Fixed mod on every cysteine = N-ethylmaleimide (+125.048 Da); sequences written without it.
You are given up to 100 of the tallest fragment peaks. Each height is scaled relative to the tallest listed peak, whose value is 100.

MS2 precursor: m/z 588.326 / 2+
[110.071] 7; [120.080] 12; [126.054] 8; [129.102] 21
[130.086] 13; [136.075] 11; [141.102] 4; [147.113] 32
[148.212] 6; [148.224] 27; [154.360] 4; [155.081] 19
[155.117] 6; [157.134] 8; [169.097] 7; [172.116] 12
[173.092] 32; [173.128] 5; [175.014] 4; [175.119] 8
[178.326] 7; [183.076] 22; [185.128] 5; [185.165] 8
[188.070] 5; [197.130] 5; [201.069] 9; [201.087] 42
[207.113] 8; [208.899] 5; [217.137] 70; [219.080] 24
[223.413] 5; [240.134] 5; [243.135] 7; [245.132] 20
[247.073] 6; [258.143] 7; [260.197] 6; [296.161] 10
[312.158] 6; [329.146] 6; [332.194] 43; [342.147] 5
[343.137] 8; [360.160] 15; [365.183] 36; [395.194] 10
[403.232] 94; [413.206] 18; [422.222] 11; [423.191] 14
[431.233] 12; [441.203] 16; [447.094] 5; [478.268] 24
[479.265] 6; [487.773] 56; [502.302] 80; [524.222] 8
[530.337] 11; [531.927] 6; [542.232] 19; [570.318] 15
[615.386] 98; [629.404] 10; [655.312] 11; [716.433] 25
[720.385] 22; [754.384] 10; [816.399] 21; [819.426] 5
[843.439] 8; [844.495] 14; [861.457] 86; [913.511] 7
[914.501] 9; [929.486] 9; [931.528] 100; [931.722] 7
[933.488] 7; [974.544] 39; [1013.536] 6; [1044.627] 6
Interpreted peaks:
175.119  y1 +R
530.337  y4 +LIE
629.404  y5 +V
716.433  y6 +S
844.495  y7 +Q
931.528  y8 +S
1044.627  y9 +I
245.132  b2 +MI
913.511  y8-H2O
914.501  y8-NH3
217.137  a2
Ranking: {"MISQSVLIER": "very high"}
Mods: none; Molecular formula: C50H90N14O16S; Share of listed intensity explained: 18%; Backbone bonds with an ion: 7 of 9; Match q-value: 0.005; Order taken from the database: L7-E9

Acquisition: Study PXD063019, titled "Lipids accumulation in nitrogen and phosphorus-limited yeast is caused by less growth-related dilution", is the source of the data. The study covers Yarrowia lipolytica and Rhodotorula toruloides. Digestion enzyme: trypsin. The spectra were recorded with HCD fragmentation.